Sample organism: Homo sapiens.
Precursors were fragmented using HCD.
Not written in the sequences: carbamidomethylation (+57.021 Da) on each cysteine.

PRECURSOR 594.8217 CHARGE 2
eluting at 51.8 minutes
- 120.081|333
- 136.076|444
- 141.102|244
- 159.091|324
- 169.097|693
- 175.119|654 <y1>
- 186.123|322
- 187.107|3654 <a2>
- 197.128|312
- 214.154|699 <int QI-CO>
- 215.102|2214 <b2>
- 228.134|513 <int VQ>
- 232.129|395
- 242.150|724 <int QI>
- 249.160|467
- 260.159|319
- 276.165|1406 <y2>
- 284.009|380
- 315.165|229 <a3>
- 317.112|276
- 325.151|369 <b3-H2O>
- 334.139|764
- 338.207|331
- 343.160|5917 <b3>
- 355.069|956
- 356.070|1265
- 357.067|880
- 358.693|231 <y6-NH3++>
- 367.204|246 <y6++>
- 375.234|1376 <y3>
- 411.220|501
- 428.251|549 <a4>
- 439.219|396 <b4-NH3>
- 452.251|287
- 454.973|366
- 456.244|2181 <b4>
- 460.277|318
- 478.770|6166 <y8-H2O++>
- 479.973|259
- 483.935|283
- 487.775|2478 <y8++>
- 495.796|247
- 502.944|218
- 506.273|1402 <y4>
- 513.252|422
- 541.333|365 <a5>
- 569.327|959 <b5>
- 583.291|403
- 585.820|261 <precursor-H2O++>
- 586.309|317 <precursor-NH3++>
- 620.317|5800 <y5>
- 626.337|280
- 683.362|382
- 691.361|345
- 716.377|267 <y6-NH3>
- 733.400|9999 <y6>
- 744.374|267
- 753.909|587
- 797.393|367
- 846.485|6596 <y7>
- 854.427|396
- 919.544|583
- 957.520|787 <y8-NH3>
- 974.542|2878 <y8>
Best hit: N[+0.9840]VQILNMVTR
Confidence: 99%
Modifications: deamidation on N1
Molecular formula: C50H89N15O16S
Monoisotopic mass: 1187.6332 Da
Share of listed intensity explained: 80%
Observed mass: 1187.629 Da
Residues whose order the peaks leave open: N1-V2